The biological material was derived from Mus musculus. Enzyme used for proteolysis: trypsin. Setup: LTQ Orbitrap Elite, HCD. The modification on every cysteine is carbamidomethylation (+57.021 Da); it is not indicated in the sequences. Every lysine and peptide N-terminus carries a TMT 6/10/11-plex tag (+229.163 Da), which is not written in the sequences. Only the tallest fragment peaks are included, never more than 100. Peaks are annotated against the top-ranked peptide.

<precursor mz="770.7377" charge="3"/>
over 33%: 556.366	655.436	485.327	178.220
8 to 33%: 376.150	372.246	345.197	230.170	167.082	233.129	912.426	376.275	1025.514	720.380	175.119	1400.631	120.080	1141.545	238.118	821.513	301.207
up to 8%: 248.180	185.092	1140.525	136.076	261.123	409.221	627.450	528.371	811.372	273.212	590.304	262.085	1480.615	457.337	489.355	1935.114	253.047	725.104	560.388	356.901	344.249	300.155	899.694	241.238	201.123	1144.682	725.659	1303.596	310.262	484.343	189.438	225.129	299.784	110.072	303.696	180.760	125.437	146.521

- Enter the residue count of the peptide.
  A total of 19 residues.

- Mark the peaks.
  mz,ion
175.119,y1 +R
409.221,y3 +SF
811.372,y6 +CLE
912.426,y7 +T
1025.514,y8 +I
1140.525,y9 +D
1303.596,y10 +Y
1400.631,y11 +P
301.207,b1 +A
372.246,b2 +A
485.327,b3 +I
556.366,b4 +A
655.436,b5 +V
261.123,y4-NH3++
821.513,b7-H2O
273.212,a1
344.249,a2
457.337,a3
528.371,a4
167.082,internal-PS-H2O
185.092,internal-PS
262.085,internal-TC
376.150,internal-PYD
120.080,Imm-F
136.076,Imm-Y
230.170,cleaved tag

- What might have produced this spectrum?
  AAIAVPSAPYDITCLESFR (0.99)

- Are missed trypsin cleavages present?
  The peptide contains none.